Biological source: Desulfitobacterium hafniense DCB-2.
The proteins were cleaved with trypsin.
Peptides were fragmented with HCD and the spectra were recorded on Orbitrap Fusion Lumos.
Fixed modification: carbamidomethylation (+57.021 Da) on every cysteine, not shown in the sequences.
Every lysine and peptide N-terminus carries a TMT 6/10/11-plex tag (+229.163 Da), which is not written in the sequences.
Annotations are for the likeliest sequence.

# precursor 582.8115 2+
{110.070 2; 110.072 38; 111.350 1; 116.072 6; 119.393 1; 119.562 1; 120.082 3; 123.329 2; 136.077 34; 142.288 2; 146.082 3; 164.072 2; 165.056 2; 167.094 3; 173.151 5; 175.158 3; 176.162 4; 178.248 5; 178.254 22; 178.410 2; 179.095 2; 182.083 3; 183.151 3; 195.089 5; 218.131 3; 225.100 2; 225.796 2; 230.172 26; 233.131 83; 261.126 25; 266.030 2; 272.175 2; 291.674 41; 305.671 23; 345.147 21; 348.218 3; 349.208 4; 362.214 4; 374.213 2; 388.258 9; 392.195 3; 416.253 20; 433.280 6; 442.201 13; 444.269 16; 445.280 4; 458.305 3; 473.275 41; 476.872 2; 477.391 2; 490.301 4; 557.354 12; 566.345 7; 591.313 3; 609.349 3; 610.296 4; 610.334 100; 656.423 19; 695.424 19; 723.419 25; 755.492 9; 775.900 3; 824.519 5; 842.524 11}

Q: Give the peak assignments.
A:
- y1 +Y, 182.083
- y2 +Y, 345.147
- y3 +P, 442.201
- b1 +W, 416.253
- b2 +G, 473.275
- b3 +H, 610.334
- b4 +L, 723.419
- b4^2+, 362.214
- y1-18, 164.072
- a1, 388.258
- a2, 445.280
- a4, 695.424
- GH-28 internal, 167.094
- GH internal, 195.089
- PY-28 internal, 233.131
- PY internal, 261.126
- LPY internal, 374.213
- imm H, 110.072
- imm Y, 136.077
- whole tag, 230.172

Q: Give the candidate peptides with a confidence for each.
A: WGHLPYY [0.95]

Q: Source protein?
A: Iron-sulfur cluster binding protein (Dhaf_3260, B8G1M6), residues 356 to 362.

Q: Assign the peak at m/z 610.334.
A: Peak at m/z 610.334, assigned b3: the first 3 residues (WGH), charge 1+.

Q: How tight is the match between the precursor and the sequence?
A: Taking 582.8056 as the calculated m/z, the error equals +10.1 ppm.

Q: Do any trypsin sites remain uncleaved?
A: Missed sites: 0.